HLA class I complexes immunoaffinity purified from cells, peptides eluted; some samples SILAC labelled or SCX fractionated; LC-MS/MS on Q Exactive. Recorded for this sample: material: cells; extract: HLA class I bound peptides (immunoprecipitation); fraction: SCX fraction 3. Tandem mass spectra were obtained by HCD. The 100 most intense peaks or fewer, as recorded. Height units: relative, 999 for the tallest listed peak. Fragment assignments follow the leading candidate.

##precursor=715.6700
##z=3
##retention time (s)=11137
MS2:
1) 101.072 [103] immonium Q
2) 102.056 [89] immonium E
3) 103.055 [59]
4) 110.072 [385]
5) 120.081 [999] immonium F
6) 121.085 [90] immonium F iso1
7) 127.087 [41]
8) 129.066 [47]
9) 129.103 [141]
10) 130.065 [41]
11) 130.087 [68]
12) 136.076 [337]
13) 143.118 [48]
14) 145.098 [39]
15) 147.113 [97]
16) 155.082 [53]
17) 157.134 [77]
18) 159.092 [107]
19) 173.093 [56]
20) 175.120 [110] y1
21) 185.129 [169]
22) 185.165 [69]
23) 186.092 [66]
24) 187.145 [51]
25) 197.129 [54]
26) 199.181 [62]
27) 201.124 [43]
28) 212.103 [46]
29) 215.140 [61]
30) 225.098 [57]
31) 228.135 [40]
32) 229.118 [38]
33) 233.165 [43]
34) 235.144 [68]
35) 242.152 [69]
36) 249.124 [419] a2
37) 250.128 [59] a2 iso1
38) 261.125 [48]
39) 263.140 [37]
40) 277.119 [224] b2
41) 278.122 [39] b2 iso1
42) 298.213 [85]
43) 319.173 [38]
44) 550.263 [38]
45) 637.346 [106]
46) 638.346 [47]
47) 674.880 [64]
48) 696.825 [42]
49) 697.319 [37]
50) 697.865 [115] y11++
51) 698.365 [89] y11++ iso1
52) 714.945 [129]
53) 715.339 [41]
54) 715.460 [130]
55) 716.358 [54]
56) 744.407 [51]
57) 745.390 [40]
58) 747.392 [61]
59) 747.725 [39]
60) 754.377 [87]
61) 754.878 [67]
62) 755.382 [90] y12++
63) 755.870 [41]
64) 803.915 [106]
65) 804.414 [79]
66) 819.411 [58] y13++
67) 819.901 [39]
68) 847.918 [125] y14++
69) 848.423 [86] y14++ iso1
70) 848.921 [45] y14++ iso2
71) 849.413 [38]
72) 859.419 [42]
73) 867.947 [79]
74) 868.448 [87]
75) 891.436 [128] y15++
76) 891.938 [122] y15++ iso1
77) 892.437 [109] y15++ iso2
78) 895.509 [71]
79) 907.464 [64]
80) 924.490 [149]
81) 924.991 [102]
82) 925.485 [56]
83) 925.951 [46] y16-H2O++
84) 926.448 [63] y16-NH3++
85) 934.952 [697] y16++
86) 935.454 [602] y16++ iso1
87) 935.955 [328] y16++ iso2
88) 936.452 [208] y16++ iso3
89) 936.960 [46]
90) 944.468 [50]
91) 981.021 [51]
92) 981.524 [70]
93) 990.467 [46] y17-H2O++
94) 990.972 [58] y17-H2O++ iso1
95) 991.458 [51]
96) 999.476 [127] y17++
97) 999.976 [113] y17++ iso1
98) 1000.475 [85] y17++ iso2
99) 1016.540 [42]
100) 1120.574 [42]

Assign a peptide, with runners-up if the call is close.
FESSGQDMFRETIQNLSR, very strong

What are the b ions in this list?
b2.

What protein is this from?
Thyroid receptor-interacting protein 11 (TRIP11, Q15643), residues 1147 to 1164.

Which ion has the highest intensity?
That's immonium F at m/z 120.081, in other words the immonium ion of phenylalanine.